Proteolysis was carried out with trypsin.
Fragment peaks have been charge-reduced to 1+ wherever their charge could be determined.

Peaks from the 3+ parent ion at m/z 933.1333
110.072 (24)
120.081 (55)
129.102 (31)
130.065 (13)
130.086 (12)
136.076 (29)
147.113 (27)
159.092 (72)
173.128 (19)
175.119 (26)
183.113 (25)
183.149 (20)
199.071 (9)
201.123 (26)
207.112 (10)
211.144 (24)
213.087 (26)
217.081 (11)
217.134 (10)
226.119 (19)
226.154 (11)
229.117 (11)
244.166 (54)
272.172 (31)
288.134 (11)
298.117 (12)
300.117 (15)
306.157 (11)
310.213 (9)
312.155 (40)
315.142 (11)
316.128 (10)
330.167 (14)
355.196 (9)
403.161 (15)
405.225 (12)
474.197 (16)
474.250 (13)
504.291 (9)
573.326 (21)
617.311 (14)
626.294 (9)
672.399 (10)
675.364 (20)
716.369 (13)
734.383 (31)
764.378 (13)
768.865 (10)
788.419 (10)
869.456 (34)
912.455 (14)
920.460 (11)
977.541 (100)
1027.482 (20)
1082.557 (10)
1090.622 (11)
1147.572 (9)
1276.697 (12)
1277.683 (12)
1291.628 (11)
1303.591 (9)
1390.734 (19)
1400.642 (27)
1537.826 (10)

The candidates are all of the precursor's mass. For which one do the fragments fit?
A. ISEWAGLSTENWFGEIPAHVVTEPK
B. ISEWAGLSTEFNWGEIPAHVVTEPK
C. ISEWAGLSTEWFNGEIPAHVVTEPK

C, namely ISEWAGLSTEWFNGEIPAHVVTEPK.

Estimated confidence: very high
Ions assigned:
110.07  H immonium
120.08  F immonium
129.10  y1-H2O
130.09  y1-NH3
147.11  y1
159.09  W immonium
173.13  a2
183.11  b2-H2O
183.15  IP-CO internal
199.07  SE-H2O internal
201.12  b2
211.14  IP internal
217.08  SE internal
226.15  y2-H2O
229.12  y4-NH3++
244.17  y2
288.13  EW-CO internal
298.12  EW-H2O internal
306.16  PAH internal
312.16  b3-H2O
315.14  WAG internal
316.13  EW internal
330.17  b3
355.20  y3-H2O
403.16  SEW internal
405.23  y7++
474.20  SEWA internal
474.25  y4
504.29  PAHVV internal
573.33  y5
626.29  b6-H2O
672.40  y6
977.54  y9
1090.62  y10
1276.70  y12
1390.73  y13
1537.83  y14